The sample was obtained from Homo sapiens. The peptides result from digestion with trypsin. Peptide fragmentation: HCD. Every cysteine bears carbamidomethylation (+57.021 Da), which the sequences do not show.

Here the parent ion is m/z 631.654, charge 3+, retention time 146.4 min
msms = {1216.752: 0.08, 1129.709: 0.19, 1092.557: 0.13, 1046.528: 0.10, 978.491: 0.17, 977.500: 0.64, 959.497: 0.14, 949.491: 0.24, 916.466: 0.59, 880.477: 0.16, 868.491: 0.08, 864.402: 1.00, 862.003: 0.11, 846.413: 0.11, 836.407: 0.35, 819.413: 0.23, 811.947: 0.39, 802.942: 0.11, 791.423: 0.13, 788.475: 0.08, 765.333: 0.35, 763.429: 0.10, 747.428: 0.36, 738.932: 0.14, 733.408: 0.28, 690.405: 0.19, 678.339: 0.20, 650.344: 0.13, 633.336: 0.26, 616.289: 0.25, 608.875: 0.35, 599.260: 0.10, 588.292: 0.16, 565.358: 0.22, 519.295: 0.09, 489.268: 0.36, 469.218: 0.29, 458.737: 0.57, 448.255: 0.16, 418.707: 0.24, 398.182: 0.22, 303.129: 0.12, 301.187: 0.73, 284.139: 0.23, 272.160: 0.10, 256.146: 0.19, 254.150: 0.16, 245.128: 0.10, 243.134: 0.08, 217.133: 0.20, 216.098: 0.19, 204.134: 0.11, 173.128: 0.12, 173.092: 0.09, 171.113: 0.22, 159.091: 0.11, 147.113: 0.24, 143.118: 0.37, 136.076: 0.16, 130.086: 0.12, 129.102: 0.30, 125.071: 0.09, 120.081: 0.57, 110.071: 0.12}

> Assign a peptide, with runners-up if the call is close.
1. ADARMYGVLPWNAFPGK | very high, 99%

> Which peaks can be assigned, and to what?
ion	m/z
b8	864.402
y3	301.187
y8	916.466
imm. F	120.081
y8++	458.737
b7	765.333
b15-H2O++	836.407
y1-H2O	129.102
PWNA internal	469.218
y6	633.336
PWNAF internal	616.289
y1	147.113
y7	819.413
PW internal	284.139
PWN internal	398.182
FP-CO internal	217.133
PW-CO internal	256.146
imm. Y	136.076
y4	448.255
y1-NH3	130.086
y2	204.134
imm. W	159.091
FP internal	245.128
y5	519.295

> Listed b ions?
b7 and b8.